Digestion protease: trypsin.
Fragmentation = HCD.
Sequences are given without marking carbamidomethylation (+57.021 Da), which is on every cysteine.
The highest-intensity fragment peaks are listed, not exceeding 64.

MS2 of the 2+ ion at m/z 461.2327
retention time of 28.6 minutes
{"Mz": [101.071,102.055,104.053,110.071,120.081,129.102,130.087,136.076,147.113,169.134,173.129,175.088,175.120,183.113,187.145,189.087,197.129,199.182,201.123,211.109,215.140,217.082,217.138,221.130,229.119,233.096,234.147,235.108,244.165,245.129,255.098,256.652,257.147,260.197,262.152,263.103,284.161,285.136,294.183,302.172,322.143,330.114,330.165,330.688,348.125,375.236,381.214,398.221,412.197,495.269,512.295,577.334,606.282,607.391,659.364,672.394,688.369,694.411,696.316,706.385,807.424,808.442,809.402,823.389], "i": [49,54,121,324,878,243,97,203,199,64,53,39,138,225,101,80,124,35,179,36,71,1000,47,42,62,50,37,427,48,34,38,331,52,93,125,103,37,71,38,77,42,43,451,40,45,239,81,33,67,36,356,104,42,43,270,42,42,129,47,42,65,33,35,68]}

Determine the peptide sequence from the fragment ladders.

The 2+ precursor ion, m/z 461.2327, has neutral mass 920.451 Da.

The y series goes from the C-terminus, and its starting value is water plus a proton (19.018):
y1 175.120: +156.102 = R
y2 262.152: +87.032 = S
y3 375.236: +113.084 = L/I
y4 512.295: +137.059 = H
y5 659.364: +147.069 = F
Going from the last y ion to the whole peptide (MH+): 262.09 = a mass that would fit D + F, or M + M

Combined: <262.09>FHLSR. These steps give only the mass of each gap. Mass does not tell L from I, so L stands for either.

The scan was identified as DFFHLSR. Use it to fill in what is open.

- DF: calculated 262.095, observed 262.09
Peptide mass: 920.450 Da (calculated).

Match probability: 99%
Peak identities:
  120.081 Imm-F
  235.108 a2+
  512.295 y4+
  256.652 y4++
  110.071 Imm-H
  659.364 y5+
  375.236 y3+
  175.120 y1+
  262.152 y2+
  263.103 b2+
  495.269 y4-NH3+
  398.221 int(FHL)